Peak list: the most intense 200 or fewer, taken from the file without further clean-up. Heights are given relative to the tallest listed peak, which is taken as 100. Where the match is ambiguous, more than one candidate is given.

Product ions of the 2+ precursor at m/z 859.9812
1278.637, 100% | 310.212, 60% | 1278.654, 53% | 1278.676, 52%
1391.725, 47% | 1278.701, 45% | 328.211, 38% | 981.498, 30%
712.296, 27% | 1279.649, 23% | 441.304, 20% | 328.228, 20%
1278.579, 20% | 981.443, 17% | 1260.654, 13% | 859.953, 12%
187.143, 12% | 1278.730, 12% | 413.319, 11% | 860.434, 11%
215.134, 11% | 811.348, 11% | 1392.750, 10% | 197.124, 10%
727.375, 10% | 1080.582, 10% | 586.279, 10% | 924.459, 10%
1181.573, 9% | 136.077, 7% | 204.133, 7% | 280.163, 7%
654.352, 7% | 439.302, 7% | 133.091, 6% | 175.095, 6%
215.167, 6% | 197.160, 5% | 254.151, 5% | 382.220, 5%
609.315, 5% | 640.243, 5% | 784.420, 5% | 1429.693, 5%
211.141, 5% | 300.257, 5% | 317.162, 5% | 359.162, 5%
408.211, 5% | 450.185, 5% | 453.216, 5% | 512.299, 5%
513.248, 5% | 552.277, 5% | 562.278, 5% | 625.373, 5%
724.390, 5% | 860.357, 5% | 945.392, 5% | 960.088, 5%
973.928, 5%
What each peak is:
187.14	a2+
204.13	y2+
310.21	b3-H2O+
328.23	b3+
441.30	b4+
552.28	y6+
712.30	y7+
924.46	y9+
981.50	y10+
1181.57	y12+
1260.65	y13-H2O+
1278.65	y13+
1391.73	y14+
Best hit: ITILPTVGIVC(cam)GSGFGK [90%]
Modifications: carbamidomethylation on C11; Explained intensity: 35%; Backbone bonds with an ion: 8 of 16; Protein match: Purine nucleoside phosphorylase (T265_15960, A0A074ZTL8); Location: 24-40; Organism: Opisthorchis viverrini

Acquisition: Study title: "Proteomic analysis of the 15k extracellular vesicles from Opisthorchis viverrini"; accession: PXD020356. The biological source of the sample is Opisthorchis viverrini. Recorded for this sample: material: extracellular vesicles pelleting at 15,000 g (microvesicles); extract: EV cargo (luminal) proteins. The proteins had been digested by trypsin. Instrument of acquisition: TripleTOF 6600.